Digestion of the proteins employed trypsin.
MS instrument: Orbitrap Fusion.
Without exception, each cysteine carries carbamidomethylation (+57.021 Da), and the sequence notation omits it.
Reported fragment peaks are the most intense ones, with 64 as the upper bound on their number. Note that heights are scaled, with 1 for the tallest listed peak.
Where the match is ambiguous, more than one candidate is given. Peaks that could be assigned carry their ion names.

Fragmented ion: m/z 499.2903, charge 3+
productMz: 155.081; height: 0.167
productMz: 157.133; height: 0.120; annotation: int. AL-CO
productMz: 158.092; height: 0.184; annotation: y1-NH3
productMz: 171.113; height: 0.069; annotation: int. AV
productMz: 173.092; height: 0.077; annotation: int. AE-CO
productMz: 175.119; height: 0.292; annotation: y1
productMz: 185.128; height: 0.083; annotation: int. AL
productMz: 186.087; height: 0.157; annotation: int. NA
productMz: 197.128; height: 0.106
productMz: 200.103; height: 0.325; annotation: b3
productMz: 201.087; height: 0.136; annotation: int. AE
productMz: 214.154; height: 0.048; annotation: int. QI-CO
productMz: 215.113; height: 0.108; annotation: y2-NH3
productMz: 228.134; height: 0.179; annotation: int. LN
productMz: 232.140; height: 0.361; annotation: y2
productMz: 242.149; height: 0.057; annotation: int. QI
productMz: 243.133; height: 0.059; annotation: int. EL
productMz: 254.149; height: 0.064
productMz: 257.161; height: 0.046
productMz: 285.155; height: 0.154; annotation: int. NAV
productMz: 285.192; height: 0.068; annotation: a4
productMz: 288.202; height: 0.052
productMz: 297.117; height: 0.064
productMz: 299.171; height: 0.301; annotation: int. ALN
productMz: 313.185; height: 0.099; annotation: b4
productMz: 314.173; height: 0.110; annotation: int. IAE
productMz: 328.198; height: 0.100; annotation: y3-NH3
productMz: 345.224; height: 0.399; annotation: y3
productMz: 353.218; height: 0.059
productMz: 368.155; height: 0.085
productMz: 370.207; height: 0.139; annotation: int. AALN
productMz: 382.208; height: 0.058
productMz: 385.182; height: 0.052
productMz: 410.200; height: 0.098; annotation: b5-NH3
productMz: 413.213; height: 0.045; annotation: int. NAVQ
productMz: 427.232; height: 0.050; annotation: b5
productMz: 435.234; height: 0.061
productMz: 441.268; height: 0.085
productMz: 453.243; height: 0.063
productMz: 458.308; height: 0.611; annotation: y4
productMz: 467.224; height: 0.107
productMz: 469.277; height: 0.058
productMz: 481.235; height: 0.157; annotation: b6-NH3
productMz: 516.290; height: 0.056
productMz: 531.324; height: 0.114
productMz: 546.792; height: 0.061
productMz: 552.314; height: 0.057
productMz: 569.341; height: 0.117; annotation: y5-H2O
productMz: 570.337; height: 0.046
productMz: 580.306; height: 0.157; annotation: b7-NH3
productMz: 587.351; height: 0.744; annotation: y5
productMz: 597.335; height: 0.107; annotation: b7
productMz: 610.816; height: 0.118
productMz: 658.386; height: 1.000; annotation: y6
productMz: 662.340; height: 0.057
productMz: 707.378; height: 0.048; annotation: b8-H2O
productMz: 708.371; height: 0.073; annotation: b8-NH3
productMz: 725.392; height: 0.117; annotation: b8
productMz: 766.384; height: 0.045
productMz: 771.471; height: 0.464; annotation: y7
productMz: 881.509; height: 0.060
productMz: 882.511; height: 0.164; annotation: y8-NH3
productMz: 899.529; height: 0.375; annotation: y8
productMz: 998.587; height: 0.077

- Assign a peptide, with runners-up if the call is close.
  GAALNAVQIAELLGR
Conf.: 99%

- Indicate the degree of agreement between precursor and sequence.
  The m/z should be 499.2912 in theory, so the error is -1.8 ppm.

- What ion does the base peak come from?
  What appears at m/z 658.386 is y6, namely the last 6 residues (AELLGR), charge 1+.